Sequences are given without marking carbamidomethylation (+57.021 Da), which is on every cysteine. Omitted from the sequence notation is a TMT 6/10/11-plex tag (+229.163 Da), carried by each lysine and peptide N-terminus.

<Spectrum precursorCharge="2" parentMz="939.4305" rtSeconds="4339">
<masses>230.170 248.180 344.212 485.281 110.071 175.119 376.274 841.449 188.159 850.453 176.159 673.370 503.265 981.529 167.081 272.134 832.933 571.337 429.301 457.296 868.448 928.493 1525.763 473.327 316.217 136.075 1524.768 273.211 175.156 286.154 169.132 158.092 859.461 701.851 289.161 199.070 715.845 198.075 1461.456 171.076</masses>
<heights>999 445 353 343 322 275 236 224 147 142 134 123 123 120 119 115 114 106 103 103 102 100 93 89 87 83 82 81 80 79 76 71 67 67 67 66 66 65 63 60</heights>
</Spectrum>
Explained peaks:
175.119 y1
289.161 y2
485.281 y4
344.212 b1
457.296 b2
571.337 b3
158.092 y1-NH3
272.134 y2-NH3
928.493 y8-H3PO4
868.448 b6-H3PO4
981.529 b7-H3PO4
316.217 a1
429.301 a2
230.170 intact tag
Call: NLNNS(+79.97)NLFS(+79.97)PVNR [0.99]
Elemental formula: C71[13C]4H123N22[15N]O29P2; Calculated monoisotopic mass: 1876.8437 Da; Species: Homo sapiens

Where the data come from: Sampled organism(s): Homo sapiens. Four biliary tract cancer cell lines were treated with the LAT1-specific inhibitor JPH203 to examine changes in protein expression and phosphorylation signalling. Treated and control samples of each cell line were labelled with tandem mass tags and analysed as whole proteome and as IMAC-enriched phosphoproteome, each labelled set split into several fractions. The sample: strain: KKU-213; material: biliary tract cancer cells; extract: IMAC phosphopeptide enrichment. The digesting enzyme was trypsin. Tandem mass spectra were obtained on Q Exactive.